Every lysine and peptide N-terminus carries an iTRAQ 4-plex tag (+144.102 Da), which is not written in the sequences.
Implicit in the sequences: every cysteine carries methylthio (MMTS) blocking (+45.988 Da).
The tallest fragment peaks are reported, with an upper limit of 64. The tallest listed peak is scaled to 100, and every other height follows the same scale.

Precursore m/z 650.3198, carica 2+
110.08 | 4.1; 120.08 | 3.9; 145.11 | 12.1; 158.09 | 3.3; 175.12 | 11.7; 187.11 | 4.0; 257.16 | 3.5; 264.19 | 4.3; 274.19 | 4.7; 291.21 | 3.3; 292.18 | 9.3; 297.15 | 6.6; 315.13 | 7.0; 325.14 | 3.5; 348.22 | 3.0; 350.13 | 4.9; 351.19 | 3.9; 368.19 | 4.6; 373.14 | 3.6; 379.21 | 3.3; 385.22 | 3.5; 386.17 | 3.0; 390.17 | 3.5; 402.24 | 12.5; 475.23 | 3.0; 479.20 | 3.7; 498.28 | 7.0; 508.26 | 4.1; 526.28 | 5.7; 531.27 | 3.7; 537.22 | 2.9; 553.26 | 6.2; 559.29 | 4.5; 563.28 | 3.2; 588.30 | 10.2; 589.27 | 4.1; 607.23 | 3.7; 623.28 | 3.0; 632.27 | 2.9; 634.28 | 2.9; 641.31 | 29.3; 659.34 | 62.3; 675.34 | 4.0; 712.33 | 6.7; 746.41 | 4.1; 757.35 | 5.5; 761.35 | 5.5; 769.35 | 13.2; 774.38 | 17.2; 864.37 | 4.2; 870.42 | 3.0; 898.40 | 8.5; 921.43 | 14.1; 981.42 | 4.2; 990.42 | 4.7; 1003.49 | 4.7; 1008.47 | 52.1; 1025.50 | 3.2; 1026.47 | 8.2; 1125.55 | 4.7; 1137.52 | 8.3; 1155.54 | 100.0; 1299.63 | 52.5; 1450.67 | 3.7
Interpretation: FSFDAGEQVR (confident)
PTMs: only the fixed ones; Formula: C55[13C]3H86N15[15N]O18; Calculated mass: 1298.6377 Da; Mass error: -9.7 ppm; Intensity explained: 60%; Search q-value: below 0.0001; Protein match: Transcription termination/antitermination protein NusG (nusG, A0A2W1KJN1); Position in protein: 122-131; Taxon: Acidithiobacillus ferrooxidans; Observed mass: 1298.625 Da
Peak assignments:
mz,ion
175.12,y1
274.19,y2
402.24,y3
588.30,y5
659.34,y6
774.38,y7
921.43,y8
1008.47,y9
292.18,b1
379.21,b2
526.28,b3
641.31,b4
712.33,b5
769.35,b6
898.40,b7
1026.47,b8
1125.55,b9
158.09,y1-NH3
257.16,y2-NH3
385.22,y3-NH3
757.35,y7-NH3
623.28,b4-H2O
264.19,a1
498.28,a3
1299.63,prec
315.13,int GEQ
350.13,int SFD
120.08,immonium F

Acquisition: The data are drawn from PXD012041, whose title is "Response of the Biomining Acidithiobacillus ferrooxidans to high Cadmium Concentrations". The sample material stems from Acidithiobacillus ferrooxidans ATCC 53993. Conditions of this sample: strain: ATCC 53993; material: cells; itraq mix: control (114), adapted to 100 mM CdSO4 (115), 60 min shock in 75 mM CdSO4 (116). Proteolysis: trypsin. Data were collected on TripleTOF 5600.